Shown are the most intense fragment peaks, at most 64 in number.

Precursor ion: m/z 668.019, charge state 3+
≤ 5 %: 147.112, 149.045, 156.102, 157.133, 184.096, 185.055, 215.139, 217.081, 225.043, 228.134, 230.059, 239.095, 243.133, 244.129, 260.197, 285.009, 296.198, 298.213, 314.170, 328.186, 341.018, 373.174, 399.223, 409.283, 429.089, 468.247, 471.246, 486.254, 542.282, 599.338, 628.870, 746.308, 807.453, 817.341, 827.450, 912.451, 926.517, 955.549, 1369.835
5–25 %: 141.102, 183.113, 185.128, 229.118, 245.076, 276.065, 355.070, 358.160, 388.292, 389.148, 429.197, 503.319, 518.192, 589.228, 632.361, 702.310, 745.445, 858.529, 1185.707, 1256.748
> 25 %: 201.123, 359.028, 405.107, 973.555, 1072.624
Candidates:
#1 DLC[+57.0215]DELALVDILEDKLK	99%
Modifications: carbamidomethylation on C3
Molecular formula: C87H148N20O31S
Matched intensity: 78%
Bond coverage: 14 of 16
Residues the ladder does not order: D1-L2, D4-E5
Peak assignments: 147.11 [y1 +K]; 260.20 [y2 +L]; 388.29 [y3 +K]; 503.32 [y4 +D]; 632.36 [y5 +E]; 745.45 [y6 +L]; 858.53 [y7 +I]; 973.56 [y8 +D]; 1072.62 [y9 +V]; 1185.71 [y10 +L]; 1256.75 [y11 +A]; 628.87 [y11++]; 1369.84 [y12 +L]; 807.45 [y14++ +DE]; 229.12 [b2 +DL]; 389.15 [b3 +C[+57.0215]]; 746.31 [b6 +DEL]; 817.34 [b7 +A]; 955.55 [y8-H2O]; 201.12 [a2]; 157.13 [int LA-CO]; 185.13 [int LA]; 215.14 [int EL-CO]; 217.08 [int DE-CO]; 243.13 [int EL]; 244.13 [int DK]; 245.08 [int DE]; 276.07 [int C[+57.0215]D]; 298.21 [int LAL]; 314.17 [int ELA]; 328.19 [int LVD]; 358.16 [int DEL]; 373.17 [int EDK]; 399.22 [int ALVD]; 405.11 [int C[+57.0215]DE]; 429.20 [int DELA]; 471.25 [int DILE]; 486.25 [int LEDK]; 518.19 [int LC[+57.0215]DE]

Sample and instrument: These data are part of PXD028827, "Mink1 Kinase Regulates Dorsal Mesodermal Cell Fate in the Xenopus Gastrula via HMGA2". Sample: Xenopus tropicalis. Embryos lysed in RIPA buffer with protease and phosphatase inhibitors, soluble fraction kept, Bradford quantification; peptides split into enriched and flow-through fractions; LC-MS/MS on Orbitrap. Experimental condition: material: whole embryo lysate, soluble fraction; genotype: wild type; treatment: uninjected control; time: stage 10. What were the spectra measured on? LTQ Orbitrap Elite.